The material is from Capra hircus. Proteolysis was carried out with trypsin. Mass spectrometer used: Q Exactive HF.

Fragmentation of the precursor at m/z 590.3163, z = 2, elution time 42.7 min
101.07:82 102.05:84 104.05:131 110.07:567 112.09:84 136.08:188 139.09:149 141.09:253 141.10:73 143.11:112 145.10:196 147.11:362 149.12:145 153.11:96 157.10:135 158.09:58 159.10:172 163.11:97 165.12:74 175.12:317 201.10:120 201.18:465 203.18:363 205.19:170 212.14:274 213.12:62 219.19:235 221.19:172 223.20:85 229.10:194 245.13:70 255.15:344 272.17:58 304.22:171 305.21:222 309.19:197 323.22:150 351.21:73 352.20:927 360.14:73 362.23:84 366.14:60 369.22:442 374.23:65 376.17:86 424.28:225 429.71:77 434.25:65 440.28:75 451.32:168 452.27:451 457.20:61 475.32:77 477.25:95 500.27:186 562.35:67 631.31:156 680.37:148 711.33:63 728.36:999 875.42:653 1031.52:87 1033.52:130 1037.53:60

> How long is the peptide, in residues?
Number of residues: 7.

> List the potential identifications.
[iTRAQ8plex]-FPMMPPR
Estimated confidence: firm

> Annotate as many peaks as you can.
728.36 is y6+, 352.20 is y3-NH3+, 369.22 is y3+, 255.15 is y2-NH3+, 175.12 is y1+, 424.28 is a1+, 500.27 is y4+, 631.31 is y5+, 680.37 is b3+, 104.05 is imm M, 112.09 is imm R-NH3, 351.21 is y3-H2O+, 360.14 is internal PMM, 711.33 is y6-NH3+, 457.20 is internal PMMP, 272.17 is y2+, 158.09 is y1-NH3+

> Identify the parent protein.
Galectin-3-binding protein (A0A8C2R4B8), residues 348 to 354; it is shared, with other genes numbering 5.